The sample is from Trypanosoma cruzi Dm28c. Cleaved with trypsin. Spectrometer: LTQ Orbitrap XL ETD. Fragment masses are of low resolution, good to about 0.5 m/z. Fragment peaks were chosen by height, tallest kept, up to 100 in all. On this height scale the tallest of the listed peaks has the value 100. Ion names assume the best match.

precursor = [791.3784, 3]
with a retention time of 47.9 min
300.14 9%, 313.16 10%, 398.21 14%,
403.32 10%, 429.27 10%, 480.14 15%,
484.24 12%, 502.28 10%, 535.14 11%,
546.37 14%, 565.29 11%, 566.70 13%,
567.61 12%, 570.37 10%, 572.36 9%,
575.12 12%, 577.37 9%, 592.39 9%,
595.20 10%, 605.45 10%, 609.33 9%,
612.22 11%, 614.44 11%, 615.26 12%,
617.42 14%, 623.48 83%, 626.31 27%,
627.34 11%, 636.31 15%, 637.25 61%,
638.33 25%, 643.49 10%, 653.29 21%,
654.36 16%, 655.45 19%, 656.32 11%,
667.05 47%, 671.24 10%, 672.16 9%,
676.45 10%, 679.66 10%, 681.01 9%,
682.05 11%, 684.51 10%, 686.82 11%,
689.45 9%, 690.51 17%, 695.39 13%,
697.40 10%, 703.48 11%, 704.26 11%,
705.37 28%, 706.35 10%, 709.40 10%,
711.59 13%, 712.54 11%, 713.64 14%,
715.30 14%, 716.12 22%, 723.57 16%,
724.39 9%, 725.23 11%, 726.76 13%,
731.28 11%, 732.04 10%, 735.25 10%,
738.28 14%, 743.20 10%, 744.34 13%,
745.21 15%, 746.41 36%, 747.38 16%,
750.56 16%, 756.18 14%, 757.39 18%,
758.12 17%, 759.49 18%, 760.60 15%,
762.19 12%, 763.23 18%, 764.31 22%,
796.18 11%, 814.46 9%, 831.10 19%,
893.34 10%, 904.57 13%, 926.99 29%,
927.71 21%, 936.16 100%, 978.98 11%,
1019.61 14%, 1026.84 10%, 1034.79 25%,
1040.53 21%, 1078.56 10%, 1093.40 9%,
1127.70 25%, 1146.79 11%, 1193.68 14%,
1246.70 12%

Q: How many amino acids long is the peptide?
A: 23 residues in total.

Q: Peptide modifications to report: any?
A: No.

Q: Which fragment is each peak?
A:
546.37,y5
617.42,y6
746.41,y7
904.57,y9
1019.61,y10
575.12,y11^2
623.48,y12^2
667.05,y13^2
723.57,y14^2
831.10,y16^2
936.16,y18^2
502.28,b5
1040.53,b10
1127.70,b11
1034.79,b20^2
484.24,b5-18
747.38,y7 M+1

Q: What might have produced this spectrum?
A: DNSGQPITNLSPEDGTEAQLSAK
Confidence: 99%

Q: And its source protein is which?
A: Uncharacterized protein (TCDM_05339, V5AZ24), residues 238 to 260.